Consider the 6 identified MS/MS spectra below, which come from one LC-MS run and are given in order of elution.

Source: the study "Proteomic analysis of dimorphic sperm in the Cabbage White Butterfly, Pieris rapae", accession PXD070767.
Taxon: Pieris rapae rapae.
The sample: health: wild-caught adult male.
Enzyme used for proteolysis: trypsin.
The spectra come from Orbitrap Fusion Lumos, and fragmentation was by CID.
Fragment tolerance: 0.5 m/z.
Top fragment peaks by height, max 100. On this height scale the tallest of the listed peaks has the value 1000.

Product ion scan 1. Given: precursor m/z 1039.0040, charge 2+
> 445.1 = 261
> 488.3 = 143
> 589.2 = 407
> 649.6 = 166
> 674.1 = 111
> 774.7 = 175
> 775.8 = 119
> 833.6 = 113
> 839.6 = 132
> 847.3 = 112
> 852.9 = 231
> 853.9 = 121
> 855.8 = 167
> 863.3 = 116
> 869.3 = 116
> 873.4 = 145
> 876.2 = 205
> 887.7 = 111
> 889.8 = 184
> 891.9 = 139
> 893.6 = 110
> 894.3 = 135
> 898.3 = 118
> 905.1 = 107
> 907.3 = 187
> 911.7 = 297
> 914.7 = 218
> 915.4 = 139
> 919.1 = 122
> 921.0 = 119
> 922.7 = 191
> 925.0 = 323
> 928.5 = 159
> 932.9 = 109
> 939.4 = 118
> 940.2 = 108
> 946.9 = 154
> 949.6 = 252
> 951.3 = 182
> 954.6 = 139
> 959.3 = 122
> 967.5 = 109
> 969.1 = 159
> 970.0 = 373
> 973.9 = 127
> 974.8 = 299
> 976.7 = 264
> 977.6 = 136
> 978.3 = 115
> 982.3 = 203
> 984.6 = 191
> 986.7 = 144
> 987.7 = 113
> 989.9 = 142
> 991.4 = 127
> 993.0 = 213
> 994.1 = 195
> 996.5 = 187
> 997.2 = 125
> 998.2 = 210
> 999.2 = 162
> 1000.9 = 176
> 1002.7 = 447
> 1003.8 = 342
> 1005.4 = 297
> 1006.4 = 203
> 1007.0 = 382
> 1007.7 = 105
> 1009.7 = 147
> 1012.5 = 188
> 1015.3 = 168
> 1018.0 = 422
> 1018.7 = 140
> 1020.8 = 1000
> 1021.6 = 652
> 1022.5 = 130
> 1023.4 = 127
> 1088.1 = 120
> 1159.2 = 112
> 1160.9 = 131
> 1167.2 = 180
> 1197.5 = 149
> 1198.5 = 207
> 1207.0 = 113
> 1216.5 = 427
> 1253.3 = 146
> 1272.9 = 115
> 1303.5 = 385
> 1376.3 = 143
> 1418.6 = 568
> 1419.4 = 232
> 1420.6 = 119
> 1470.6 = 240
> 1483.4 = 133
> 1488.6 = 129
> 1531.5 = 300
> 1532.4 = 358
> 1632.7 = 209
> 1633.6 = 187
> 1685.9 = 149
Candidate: SSGNVTIDSPNETSVTINNK
ID confidence: high
Elemental formula: C84H141N25O36
Backbone bonds with an ion: 8 of 19
Peak assignments: 445.1: b(5), 488.3: y(4), 589.2: y(5), 1005.4: y(9), 1006.4: y(9) 13C, 1198.5: y(11)-H2O, 1216.5: y(11), 1303.5: y(12), 1418.6: y(13), 1419.4: y(13) 13C, 1470.6: b(15)-H2O, 1488.6: b(15), 1531.5: y(14), 1532.4: y(14) 13C, 1632.7: y(15), 1633.6: y(15) 13C

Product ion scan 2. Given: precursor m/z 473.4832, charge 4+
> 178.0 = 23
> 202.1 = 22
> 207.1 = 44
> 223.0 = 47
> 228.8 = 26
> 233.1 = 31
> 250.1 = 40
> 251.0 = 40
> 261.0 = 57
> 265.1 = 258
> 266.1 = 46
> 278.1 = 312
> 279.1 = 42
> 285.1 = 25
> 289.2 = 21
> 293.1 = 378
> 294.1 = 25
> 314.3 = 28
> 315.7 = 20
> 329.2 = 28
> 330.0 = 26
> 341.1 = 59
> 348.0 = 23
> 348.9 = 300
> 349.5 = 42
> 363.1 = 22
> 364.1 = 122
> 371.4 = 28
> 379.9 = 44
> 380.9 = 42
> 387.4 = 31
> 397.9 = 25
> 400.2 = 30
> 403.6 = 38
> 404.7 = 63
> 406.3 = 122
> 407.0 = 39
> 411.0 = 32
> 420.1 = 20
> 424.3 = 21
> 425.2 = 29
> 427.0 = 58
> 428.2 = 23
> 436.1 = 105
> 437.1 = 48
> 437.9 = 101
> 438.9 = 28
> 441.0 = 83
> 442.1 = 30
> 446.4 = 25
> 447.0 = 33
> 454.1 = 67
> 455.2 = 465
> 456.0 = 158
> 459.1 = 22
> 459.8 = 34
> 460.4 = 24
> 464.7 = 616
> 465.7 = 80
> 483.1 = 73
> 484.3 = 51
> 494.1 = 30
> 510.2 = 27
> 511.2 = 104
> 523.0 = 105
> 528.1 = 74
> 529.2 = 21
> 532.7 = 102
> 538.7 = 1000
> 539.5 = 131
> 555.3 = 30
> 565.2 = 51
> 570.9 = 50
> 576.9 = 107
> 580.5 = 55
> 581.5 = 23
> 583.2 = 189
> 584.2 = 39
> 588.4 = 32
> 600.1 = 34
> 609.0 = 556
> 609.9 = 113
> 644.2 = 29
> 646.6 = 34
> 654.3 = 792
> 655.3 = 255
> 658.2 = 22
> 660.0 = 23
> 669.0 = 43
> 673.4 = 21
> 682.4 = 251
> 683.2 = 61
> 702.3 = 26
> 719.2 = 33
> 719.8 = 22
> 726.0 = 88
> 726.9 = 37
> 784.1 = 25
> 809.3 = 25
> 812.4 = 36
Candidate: YNYSFGDVHPGVTIGHK
ID confidence: high
Elemental formula: C87H123N23O25
Backbone bonds with an ion: 8 of 16
Peak assignments: 278.1: b(2), 341.1: y(3), 348.9: y(10)(3+), 406.3: y(12)(3+), 436.1: y(4)-H2O, 441.0: b(3), 442.1: b(3) 13C, 455.2: y(13)(3+), 511.2: b(4)-NH3, 523.0: y(10)(2+), 528.1: b(4), 529.2: b(4) 13C, 538.7: y(15)(3+), 555.3: y(5), 609.0: y(12)(2+), 654.3: y(6), 655.3: y(6) 13C, 682.4: y(13)(2+), 726.0: y(14)(2+)

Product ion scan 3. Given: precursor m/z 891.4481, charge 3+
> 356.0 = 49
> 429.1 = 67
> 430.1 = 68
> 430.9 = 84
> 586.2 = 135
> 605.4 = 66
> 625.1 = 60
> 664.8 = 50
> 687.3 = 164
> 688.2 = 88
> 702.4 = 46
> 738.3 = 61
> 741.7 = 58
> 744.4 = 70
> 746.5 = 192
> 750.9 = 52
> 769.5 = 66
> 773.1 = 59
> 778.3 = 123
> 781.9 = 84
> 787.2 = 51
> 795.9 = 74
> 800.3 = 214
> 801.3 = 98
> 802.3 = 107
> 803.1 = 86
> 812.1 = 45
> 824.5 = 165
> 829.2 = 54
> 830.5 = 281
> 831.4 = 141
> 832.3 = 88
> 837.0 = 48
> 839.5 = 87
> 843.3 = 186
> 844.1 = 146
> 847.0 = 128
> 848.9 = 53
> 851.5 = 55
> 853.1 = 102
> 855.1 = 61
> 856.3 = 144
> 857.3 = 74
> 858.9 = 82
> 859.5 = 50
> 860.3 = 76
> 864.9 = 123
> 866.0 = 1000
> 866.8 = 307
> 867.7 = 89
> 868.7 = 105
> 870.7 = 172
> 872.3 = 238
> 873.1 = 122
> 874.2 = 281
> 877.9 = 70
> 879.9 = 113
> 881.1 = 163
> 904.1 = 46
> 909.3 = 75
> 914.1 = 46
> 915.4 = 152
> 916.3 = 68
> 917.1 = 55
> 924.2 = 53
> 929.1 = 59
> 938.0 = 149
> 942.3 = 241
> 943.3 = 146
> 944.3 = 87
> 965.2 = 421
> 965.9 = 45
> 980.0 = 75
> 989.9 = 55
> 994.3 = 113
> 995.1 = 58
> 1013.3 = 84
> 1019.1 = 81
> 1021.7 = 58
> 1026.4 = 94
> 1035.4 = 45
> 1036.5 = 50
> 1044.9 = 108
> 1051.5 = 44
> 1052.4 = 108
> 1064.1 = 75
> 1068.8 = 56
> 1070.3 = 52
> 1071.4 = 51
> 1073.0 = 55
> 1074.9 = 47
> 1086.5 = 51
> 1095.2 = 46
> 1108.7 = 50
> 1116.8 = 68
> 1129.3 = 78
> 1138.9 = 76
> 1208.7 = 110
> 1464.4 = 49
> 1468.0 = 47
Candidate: SDDAELLVVAPAPGEPVPDLDAPEQK
ID confidence: fairly high
Elemental formula: C117H186N28O43
Backbone bonds with an ion: 11 of 25
Peak assignments: 687.3: y(6), 688.2: y(6) 13C, 744.4: b(7), 746.5: y(14)(2+), 800.3: y(7), 801.3: y(7) 13C, 830.5: y(16)(2+), 843.3: b(8), 866.0: y(17)(2+), 879.9: b(18)(2+), 915.4: y(8), 916.3: y(8) 13C, 942.3: b(9), 943.3: b(9) 13C, 965.2: y(19)(2+), 1021.7: y(20)(2+), 1086.5: b(22)(2+), 1208.7: y(11)

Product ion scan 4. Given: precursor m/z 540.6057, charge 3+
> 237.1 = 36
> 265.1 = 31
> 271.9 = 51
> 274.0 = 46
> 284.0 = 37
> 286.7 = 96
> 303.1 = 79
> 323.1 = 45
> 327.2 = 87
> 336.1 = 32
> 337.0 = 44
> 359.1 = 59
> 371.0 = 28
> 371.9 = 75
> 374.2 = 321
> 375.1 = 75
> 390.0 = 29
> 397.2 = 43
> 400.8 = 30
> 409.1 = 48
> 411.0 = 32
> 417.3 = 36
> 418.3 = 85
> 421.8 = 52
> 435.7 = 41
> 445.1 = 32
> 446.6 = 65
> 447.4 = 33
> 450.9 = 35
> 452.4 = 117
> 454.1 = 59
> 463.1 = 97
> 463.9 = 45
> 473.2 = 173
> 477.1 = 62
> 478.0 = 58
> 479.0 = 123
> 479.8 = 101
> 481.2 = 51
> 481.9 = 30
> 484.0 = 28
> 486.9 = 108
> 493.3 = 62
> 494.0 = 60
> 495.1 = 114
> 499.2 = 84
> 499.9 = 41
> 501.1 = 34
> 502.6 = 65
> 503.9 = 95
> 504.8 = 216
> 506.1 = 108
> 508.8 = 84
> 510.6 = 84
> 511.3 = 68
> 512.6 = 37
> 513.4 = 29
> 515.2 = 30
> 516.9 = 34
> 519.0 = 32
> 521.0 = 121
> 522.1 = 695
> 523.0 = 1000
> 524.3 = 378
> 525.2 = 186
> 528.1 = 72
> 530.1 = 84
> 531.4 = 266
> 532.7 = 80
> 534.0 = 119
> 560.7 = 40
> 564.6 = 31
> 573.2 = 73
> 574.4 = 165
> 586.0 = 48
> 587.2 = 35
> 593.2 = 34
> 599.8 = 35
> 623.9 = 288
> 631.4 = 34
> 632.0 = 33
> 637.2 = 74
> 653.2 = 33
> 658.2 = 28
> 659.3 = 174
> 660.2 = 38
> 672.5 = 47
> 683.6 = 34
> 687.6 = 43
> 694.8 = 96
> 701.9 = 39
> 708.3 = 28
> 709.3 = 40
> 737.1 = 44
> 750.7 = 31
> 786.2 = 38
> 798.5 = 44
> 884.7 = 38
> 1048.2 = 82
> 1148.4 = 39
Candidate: APDPEYIFDVVAAGR
ID confidence: fairly high
Elemental formula: C74H110N18O23
Backbone bonds with an ion: 6 of 14
Peak assignments: 284.0: b(3), 286.7: y(6)(2+), 303.1: y(3), 374.2: y(4), 375.1: y(4) 13C, 473.2: y(5), 524.3: b(9)(2+), 574.4: b(10)(2+), 623.9: b(11)(2+), 659.3: b(12)(2+), 694.8: b(13)(2+), 1048.2: b(9)

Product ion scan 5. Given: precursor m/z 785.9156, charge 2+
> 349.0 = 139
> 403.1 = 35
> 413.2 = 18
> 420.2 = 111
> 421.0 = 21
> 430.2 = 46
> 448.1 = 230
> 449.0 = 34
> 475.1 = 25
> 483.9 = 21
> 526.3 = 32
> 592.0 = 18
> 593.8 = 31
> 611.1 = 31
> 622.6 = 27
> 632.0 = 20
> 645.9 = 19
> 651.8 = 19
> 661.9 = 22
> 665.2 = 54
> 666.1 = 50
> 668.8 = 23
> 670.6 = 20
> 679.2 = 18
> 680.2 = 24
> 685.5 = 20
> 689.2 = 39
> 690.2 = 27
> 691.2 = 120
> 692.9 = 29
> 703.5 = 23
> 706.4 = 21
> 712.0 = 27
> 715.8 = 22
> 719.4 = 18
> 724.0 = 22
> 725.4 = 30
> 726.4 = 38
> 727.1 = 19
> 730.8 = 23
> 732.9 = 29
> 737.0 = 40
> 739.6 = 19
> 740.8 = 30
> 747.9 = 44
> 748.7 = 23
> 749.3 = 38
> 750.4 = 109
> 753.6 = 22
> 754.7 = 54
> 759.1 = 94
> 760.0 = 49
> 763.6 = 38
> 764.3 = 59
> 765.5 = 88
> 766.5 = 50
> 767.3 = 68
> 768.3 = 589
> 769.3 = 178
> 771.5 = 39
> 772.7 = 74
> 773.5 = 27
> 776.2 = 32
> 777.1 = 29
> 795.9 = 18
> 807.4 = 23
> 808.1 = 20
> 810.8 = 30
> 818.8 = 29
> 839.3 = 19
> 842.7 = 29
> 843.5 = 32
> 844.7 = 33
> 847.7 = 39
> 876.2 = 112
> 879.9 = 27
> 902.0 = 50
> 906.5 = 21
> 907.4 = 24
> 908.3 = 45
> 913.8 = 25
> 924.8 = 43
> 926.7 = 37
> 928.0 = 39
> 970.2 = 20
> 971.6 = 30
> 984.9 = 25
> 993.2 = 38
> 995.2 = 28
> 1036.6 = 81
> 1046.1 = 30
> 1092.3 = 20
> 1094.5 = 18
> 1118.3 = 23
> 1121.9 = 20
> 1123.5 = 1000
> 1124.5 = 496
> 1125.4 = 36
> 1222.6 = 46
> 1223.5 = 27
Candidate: SFNVPYVVTFELR
ID confidence: fairly high
Elemental formula: C75H111N17O20
Backbone bonds with an ion: 4 of 12
Peak assignments: 349.0: b(3), 420.2: a(4), 448.1: b(4), 449.0: b(4) 13C, 665.2: y(5), 691.2: b(6)-NH3, 764.3: y(6), 807.4: b(7), 906.5: b(8), 1123.5: y(9), 1124.5: y(9) 13C, 1222.6: y(10), 1223.5: y(10) 13C

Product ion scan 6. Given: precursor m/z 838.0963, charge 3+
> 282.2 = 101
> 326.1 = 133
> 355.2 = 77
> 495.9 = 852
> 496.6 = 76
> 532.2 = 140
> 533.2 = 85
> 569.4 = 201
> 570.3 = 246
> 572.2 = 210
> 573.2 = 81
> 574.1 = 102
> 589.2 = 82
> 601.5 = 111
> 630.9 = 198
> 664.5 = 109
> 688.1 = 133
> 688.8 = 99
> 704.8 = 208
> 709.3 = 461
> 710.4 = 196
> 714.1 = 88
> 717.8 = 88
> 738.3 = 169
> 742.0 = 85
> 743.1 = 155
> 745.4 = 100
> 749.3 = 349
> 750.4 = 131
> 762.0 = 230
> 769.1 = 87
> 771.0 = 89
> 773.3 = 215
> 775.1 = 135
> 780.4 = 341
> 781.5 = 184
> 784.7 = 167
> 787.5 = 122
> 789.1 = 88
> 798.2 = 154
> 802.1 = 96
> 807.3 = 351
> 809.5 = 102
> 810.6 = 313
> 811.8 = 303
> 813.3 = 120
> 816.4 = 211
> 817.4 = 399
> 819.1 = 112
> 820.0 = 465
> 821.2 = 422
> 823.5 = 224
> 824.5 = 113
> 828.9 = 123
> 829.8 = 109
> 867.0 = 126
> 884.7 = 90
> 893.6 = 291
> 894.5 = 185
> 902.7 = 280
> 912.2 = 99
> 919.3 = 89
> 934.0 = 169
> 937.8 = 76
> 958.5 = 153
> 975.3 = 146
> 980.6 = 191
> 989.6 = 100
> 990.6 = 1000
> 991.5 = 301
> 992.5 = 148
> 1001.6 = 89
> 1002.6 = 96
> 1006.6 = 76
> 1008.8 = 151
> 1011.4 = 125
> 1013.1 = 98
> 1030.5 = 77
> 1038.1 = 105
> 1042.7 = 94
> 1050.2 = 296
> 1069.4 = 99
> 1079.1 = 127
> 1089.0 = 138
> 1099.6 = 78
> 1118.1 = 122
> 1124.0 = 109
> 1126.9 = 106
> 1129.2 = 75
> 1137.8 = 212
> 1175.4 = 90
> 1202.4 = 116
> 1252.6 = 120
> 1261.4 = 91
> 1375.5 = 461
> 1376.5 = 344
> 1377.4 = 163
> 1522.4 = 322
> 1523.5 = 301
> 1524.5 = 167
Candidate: VVGFADGEC(cam)DPIDFPIAPAIAIPK
ID confidence: high
Elemental formula: C116H178N26O34S
Backbone bonds with an ion: 11 of 23
Peak assignments: 355.2: y(7)(2+), 495.9: y(10)(2+), 569.4: y(11)(2+), 589.2: b(6), 630.9: b(12)(2+), 709.3: y(7), 710.4: y(7) 13C, 762.0: b(14)(2+), 775.1: b(8), 780.4: y(8), 781.5: y(8) 13C, 810.6: b(15)(2+), 867.0: b(16)(2+), 893.6: y(9), 894.5: y(9) 13C, 902.7: b(17)(2+), 934.0: y(17)(2+), 990.6: y(10), 991.5: y(10) 13C, 1050.2: b(10), 1129.2: y(21)(2+), 1137.8: y(11), 1252.6: y(12), 1375.5: b(13), 1376.5: b(13) 13C, 1522.4: b(14), 1523.5: b(14) 13C